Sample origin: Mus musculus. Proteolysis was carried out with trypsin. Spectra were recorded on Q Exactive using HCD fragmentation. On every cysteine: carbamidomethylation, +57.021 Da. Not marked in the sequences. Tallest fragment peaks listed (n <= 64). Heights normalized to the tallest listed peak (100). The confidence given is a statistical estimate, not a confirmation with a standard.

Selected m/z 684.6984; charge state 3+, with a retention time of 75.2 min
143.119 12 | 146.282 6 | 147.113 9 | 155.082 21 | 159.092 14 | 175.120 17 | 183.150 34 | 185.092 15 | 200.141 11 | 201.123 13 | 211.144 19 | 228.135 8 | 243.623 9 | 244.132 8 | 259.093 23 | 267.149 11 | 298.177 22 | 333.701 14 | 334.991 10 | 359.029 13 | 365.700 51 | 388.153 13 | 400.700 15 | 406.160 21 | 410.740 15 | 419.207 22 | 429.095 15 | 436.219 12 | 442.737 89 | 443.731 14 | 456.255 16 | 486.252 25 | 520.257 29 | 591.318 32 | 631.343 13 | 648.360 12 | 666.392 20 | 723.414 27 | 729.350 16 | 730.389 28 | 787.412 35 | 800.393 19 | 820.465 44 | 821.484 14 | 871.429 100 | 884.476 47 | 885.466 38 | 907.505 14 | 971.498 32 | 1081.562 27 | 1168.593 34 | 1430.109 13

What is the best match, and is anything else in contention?
KDEWGLAAPISPGPLTPM(+15.99)R [confident, 99%]

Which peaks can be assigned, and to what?
ion	m/z
y1	175.120
y3	419.207
y4	520.257
y6	730.389
y6^2	365.700
y7	787.412
y8	884.476
y8^2	442.737
y9	971.498
y9^2	486.252
y11^2	591.318
b2	244.132
b6	729.350
b7	800.393
b7^2	400.700
b8	871.429
b8^2	436.219
b10	1081.562
b11	1168.593
y4-CH4SO	456.255
y6-CH4SO	666.392
y6-CH4SO^2	333.701
y7-CH4SO	723.414
y8-CH4SO	820.465
y8-CH4SO^2	410.740
PG internal	155.082
PI-CO internal	183.150
SP internal	185.092
IS internal	201.123
PI internal	211.144
PIS internal	298.177
Imm-W	159.092

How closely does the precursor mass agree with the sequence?
Theory gives m/z 684.6909; the error is then +10.9 ppm.

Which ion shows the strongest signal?
That peak, m/z 871.429, is b8: the first 8 residues (KDEWGLAA), charge 1+.

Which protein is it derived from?
Microtubule-associated protein 2 (Map2, P20357), residues 273 to 291.